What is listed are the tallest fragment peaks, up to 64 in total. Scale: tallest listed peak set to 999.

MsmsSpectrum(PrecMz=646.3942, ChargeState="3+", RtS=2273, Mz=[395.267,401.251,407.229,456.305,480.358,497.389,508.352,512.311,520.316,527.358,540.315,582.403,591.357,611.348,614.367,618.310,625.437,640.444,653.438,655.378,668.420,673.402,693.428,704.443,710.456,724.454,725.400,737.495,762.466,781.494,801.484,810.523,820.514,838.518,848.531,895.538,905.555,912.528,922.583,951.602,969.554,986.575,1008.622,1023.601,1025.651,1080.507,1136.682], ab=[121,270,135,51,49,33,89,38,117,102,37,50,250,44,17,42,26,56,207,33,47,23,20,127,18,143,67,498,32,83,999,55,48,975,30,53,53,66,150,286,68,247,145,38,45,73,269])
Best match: KVAILGAAGGIGQPLALLM(+15.99)K
Match confidence: 0.95
Mods: oxidation on M19
Calculated monoisotopic mass: 1936.1543 Da
Error: +3.3 ppm
Explained intensity: 82%
Bonds covered: 11 of 19
Measured neutral mass: 1936.161 Da
Order not shown by the fragments: K1-G6, A8-G9, L18-K20
What each peak is:
- 395.27: b4-NH3
- 401.25: y7^2+
- 407.23: y3
- 508.35: b5-NH3
- 520.32: y4
- 527.36: y5-CH4SO
- 582.40: b6
- 591.36: y5
- 640.44: y6-CH4SO
- 653.44: b7
- 704.44: y6
- 737.50: y7-CH4SO
- 781.49: b9
- 801.48: y7
- 810.52: a10
- 820.51: b10-H2O
- 838.52: b10
- 912.53: y8-NH3
- 951.60: b11
- 969.55: y9-NH3
- 986.58: y9
- 1008.62: b12
- 1136.68: b13

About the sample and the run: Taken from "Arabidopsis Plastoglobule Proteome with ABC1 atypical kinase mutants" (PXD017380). Source organism: Arabidopsis thaliana. Digestion of the proteins employed trypsin. Recorded on Q Exactive.